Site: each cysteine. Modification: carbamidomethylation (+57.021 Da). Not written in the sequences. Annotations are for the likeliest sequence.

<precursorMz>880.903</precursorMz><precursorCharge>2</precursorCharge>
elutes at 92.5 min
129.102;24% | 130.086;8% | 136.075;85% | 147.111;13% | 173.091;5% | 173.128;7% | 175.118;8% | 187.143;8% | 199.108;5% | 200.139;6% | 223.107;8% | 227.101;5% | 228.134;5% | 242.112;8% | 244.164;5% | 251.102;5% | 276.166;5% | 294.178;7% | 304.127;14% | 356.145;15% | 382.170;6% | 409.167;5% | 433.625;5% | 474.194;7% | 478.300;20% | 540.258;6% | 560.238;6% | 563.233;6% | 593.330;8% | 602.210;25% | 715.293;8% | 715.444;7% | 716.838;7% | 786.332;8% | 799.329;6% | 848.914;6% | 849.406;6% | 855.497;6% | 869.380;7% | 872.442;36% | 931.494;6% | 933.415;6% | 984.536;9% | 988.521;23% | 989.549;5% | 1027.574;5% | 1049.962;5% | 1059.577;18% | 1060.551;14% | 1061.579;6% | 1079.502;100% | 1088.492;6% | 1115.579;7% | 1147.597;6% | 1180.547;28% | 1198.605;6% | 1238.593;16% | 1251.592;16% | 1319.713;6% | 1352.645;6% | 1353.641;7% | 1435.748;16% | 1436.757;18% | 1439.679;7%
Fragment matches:
  129.10 y1-H2O
  130.09 y1-NH3
  136.08 immonium Y
  147.11 y1
  173.09 internal TA
  199.11 internal TP
  223.11 internal SY-CO
  227.10 internal PE
  251.10 internal SY
  294.18 y2
  304.13 b3-H2O
  356.15 internal PEE
  409.17 b4
  478.30 y4
  540.26 y9 2+
  563.23 b6-H2O
  593.33 y5
  602.21 internal PEEMD
  715.29 internal PEEMDL
  1079.50 y9
  1180.55 y10
  1251.59 y11
  1352.65 y12
  1353.64 y12 M+1
  1439.68 y13
Candidate peptides:
1) ASYSTATPEEMDLAFK (99%)
Modified residues: none; Elemental formula: C77H117N17O28S; Calculated mass: 1759.7975 Da; Bond coverage: 9 of 15; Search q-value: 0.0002; Source protein: Kynurenine/alpha-aminoadipate aminotransferase, mitochondrial (MEDL_25957, A0A8S3RZ12); Location: 399-414; Species: Mytilus edulis; Observed mass: 1759.791 Da

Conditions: Sampled organism(s): Mytilus edulis. Recorded for this sample: material: digestive gland mitochondria; extract: phosphoprotein enrichment; treatment: hypoxia-reoxygenation (10 min anoxia, 15 min reoxygenation). Proteolytic enzyme: trypsin. Recorded on Q Exactive.